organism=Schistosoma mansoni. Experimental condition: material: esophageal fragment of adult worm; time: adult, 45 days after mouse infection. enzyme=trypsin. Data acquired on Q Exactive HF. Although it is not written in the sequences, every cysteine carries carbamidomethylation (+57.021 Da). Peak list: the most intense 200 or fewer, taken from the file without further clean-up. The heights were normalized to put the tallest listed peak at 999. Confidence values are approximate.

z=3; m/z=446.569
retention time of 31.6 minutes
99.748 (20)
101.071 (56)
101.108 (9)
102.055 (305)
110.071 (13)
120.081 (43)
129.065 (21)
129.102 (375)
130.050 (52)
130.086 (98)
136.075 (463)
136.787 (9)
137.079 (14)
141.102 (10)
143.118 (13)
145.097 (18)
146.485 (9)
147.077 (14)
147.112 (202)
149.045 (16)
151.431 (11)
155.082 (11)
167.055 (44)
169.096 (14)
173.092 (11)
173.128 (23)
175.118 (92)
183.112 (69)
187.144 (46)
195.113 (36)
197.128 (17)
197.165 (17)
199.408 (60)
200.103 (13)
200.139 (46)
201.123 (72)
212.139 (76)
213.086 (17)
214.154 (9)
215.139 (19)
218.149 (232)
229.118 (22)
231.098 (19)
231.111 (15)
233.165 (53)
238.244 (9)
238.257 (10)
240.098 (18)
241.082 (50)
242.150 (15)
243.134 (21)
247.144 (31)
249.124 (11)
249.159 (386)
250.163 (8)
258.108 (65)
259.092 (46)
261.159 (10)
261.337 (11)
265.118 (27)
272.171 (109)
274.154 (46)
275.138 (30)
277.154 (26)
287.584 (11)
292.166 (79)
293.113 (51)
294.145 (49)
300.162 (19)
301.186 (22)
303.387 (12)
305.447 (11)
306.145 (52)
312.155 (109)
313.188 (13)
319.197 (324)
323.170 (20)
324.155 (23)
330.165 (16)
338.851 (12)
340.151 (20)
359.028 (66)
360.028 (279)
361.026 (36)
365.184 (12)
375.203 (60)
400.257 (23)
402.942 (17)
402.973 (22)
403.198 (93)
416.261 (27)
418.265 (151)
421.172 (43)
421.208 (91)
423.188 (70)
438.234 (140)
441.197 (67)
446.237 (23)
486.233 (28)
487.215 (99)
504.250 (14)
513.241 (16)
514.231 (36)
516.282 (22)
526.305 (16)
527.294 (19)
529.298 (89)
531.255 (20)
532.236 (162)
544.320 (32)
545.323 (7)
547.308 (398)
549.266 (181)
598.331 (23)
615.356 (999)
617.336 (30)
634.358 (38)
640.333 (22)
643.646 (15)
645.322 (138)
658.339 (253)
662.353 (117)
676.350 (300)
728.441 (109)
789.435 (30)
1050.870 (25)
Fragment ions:
- y1, 147.112
- y2, 218.149
- y3, 319.197
- y4, 418.265
- y5, 547.308
- y5 2+, 274.154
- y6, 676.350
- y7, 789.435
- b2, 292.166
- b3, 421.208
- b4, 549.266
- b4 2+, 275.138
- b5, 662.353
- y1-H2O, 129.102
- y1-NH3, 130.086
- y2-H2O, 200.139
- y2-NH3, 201.123
- y3-H2O, 301.186
- y4-H2O, 400.257
- y5-H2O, 529.298
- y6-H2O, 658.339
- y6-NH3 2+, 330.165
- b3-H2O, 403.198
- b4-H2O, 531.255
- b4-NH3, 532.236
- b5-NH3, 645.322
- a1, 101.108
- a5, 634.358
- internal TA-CO, 145.097
- internal TA-H2O, 155.082
- internal TA, 173.092
- internal QL-CO, 214.154
- internal LE-CO, 215.139
- internal EV, 229.118
- internal EE-CO, 231.098
- internal EQ-H2O, 240.098
- internal EE-H2O, 241.082
- internal QL, 242.150
- internal LE, 243.134
- internal EQ, 258.108
- internal EE, 259.092
- internal YE-CO, 265.118
- internal YE, 293.113
- internal YEQ, 421.172
- imm Q, 101.071
- imm E, 102.055
- imm Y, 136.075
- imm Y isotope, 137.079
Candidates:
#1 KYEQLEEVTAK, probability 0.99
Chemical formula: C59H96N14O21
Explained intensity: 54%
Backbone bonds with an ion: 9 of 10
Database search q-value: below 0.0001
Protein match: Spectrin alpha chain (A0A5K4F8H0)
Taxon: Schistosoma mansoni
Observed mass: 1336.685 Da
Residues whose order the peaks leave open: K1-Y2